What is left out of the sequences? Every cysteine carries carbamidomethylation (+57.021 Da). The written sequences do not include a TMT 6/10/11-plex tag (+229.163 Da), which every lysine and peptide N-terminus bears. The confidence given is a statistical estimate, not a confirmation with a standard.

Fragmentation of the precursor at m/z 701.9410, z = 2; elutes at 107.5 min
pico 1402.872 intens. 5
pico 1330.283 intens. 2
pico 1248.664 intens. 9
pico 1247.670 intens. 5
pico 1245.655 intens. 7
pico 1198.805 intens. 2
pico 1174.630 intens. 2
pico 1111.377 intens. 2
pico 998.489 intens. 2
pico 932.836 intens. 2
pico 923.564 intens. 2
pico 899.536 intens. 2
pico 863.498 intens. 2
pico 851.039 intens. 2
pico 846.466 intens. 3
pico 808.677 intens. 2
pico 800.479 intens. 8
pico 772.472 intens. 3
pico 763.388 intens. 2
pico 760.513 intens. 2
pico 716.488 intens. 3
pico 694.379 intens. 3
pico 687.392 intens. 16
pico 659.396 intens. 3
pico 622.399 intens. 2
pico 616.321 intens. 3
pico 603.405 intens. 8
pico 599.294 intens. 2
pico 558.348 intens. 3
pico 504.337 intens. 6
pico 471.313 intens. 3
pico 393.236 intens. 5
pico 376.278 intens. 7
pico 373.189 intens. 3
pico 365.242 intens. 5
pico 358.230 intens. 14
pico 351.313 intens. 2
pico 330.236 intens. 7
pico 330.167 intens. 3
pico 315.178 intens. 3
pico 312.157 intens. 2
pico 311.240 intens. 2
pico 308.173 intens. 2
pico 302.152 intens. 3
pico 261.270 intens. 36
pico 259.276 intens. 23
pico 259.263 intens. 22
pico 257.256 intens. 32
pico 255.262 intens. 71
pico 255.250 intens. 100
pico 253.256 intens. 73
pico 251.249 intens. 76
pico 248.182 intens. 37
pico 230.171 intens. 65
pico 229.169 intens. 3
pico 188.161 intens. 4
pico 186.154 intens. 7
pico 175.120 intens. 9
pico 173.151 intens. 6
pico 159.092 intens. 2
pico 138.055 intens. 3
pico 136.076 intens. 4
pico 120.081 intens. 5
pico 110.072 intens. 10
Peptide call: QLSEIVQK, 85%
PTMs: only the fixed ones
Chemical formula: C57[13C]8H113N13[15N]2O18
Monoisotopic mass: 1401.8597 Da
Error: +5.5 ppm
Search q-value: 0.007
Taxon: Mytilus galloprovincialis
Neutral mass: 1401.867 Da
Order not fixed by the main ion series: none
Peaks accounted for:
376.28,y1
504.34,y2
603.41,y3
716.49,y4
358.23,b1
471.31,b2
558.35,b3
687.39,b4
800.48,b5
899.54,b6
330.24,a1
659.40,a4
1402.87,prec
230.17,whole tag

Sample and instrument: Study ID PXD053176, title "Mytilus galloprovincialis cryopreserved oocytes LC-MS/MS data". Sample origin: Mytilus galloprovincialis. Recorded for this sample: material: oocytes; multiplexed conditions: seawater control, DMSO 1.5 M, ethylene glycol 1.5 M, each cryoprotectant with flash freezing or monitored slow freezing; fraction: 8. Digestion was done with trypsin. The mass spectrometer was LTQ Orbitrap Elite.